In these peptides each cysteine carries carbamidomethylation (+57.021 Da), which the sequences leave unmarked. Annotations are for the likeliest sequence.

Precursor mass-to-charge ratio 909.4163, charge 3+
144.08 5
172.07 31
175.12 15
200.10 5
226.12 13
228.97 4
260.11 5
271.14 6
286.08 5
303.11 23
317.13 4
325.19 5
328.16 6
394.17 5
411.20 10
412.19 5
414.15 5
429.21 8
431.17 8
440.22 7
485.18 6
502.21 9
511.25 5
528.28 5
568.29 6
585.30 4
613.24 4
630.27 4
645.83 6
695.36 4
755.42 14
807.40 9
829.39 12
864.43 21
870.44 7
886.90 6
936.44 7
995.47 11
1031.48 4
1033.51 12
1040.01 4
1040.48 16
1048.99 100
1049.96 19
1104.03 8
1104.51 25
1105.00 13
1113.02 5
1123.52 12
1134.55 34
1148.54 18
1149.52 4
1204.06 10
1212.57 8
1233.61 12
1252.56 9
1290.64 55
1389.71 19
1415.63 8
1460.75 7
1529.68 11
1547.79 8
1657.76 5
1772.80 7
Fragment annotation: 144.08 a2, 172.07 b2, 175.12 y1, 200.10 internal-QA, 226.12 internal-QP, 260.11 internal-MQ, 286.08 b3-NH3, 303.11 b3, 317.13 internal-GMQ, 325.19 internal-PQV, 328.16 internal-QAQ, 414.15 b4-NH3, 431.17 b4, 440.22 internal-PQVD, 485.18 b5-NH3, 502.21 b5, 613.24 b6-NH3, 630.27 b6, 807.40 y6, 829.39 y13++, 864.43 y7, 886.90 y14++, 936.44 y15++, 995.47 y8, 1040.48 y17-NH3++, 1048.99 y17++, 1104.51 y18-NH3++, 1113.02 y18++, 1123.52 y9, 1148.54 y19++, 1204.06 y20-NH3++, 1212.57 y20++, 1252.56 y10, 1415.63 y11, 1529.68 y12, 1657.76 y13, 1772.80 y14
Possible sequences:
  NGMQAQPQVDKNYEQMGPMMMK(me)R - moderate
Neutral mass: 2725.227 Da

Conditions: Recorded for this sample: organism: Metallosphaera javensis; material: whole cells; treatment: none (host monoculture). The proteins had been digested by trypsin. Fragmentation: HCD; instrument: Orbitrap Exploris 480.